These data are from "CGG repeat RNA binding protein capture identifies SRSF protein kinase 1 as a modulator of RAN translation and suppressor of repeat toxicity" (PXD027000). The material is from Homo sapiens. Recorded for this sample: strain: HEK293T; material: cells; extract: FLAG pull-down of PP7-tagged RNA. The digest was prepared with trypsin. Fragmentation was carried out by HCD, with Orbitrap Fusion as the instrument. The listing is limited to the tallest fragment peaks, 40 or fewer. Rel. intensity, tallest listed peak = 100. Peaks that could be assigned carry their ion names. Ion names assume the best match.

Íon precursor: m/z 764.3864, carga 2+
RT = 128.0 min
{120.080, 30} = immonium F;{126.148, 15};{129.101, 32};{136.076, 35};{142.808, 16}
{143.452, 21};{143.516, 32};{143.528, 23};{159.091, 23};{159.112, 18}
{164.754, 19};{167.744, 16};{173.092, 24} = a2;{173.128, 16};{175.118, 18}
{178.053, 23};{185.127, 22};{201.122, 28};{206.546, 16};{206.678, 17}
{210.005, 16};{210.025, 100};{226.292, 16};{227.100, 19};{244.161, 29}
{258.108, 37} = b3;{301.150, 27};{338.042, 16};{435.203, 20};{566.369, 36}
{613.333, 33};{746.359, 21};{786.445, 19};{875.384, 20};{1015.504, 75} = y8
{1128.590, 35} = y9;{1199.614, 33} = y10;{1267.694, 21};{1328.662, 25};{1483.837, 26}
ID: AEGAALDC[Carbamidomethyl]FEVTLK[Label:2H(4)] [moderate, 70%]
Observed mass: 1526.758 Da